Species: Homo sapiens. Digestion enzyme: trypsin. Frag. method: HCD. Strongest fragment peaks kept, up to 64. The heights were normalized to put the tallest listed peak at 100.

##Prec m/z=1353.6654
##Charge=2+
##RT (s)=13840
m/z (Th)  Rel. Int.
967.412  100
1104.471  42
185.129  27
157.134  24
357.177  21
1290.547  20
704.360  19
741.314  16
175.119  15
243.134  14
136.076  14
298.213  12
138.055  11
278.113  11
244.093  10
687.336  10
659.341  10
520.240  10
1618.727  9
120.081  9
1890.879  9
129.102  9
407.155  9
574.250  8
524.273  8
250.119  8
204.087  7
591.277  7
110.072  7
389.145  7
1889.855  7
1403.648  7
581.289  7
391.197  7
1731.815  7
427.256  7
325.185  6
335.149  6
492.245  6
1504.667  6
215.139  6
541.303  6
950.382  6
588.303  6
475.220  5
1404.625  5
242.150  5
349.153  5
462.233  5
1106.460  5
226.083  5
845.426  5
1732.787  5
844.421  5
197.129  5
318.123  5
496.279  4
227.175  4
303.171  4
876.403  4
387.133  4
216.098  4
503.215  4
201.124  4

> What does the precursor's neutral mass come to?
2705.316 Da; that is (m/z − 1.00728) times 2.

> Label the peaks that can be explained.
175.119 y1 +R
335.149 y2 +C(cam)
581.289 y4 +FV
741.314 y5 +C(cam)
967.412 y7 +PE
1104.471 y8 +H
1290.547 y9 +W
1403.648 y10 +L
1504.667 y11 +T
1618.727 y12 +N
1731.815 y13 +L
1889.855 y15 +SA
185.129 b2 +AI
298.213 b3 +L
427.256 b4 +E
541.303 b5 +N
704.360 b6 +Y
318.123 y2-17
950.382 y7-17
524.273 b5-17
687.336 b6-17
157.134 a2
197.129 int. TL-18
201.124 int. IS
215.139 int. TL
216.098 int. NT
226.083 int. EN-18
227.175 int. IL
243.134 int. LE
244.093 int. EN
250.119 int. NY-28
278.113 int. NY
357.177 int. LEN
387.133 int. PEC(cam)
389.145 int. ENY-18
391.197 int. NYI
407.155 int. ENY
520.240 int. LENY
110.072 imm(H)
120.081 imm(F)
136.076 imm(Y)

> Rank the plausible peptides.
{"AILENYISALNTLWHPEC(cam)FVC(cam)R": 0.99}

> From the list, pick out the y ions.
y1, y2, y4, y5, y7, y8, y9, y10, y11, y12, y13 and y15.

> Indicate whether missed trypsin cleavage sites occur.
No, none.

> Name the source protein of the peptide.
Paxillin (PXN, P49023), residues 482 to 503.

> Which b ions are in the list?
b2, b3, b4, b5 and b6.